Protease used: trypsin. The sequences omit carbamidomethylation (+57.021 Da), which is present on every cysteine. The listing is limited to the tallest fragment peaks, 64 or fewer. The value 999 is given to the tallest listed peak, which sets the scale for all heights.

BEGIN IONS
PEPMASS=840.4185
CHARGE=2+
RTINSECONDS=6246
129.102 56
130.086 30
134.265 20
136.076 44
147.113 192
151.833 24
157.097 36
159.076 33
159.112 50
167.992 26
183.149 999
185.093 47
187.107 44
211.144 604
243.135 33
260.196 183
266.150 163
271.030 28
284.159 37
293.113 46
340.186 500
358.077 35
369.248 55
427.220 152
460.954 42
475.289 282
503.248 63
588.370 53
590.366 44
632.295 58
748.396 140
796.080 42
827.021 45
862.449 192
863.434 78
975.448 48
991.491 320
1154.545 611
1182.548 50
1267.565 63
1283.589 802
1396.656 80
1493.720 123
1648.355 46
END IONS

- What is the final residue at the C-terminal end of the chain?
  Lysine (K)

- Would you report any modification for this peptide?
  Modifications to report: none.

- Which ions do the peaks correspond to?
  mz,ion
147.113,y(1) +K
260.196,y(2) +L
475.289,y(4) +SQ
588.370,y(5) +L
748.396,y(6) +C
862.449,y(7) +N
991.491,y(8) +E
1154.545,y(9) +Y
1283.589,y(10) +E
1396.656,y(11) +I
1493.720,y(12) +P
187.107,b(2) +VS
284.159,b(3) +P
129.102,y(1)-18
130.086,y(1)-17
266.150,b(3)-18
159.112,a(2)
157.097,int SP-28
183.149,int PI-28
185.093,int SP
211.144,int PI
243.135,int IE
293.113,int EY
340.186,int PIE
427.220,int SPIE
503.248,int PIEY
136.076,Y immonium

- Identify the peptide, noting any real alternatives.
  VSPIEYENCLSQLK
Confidence in the match: secure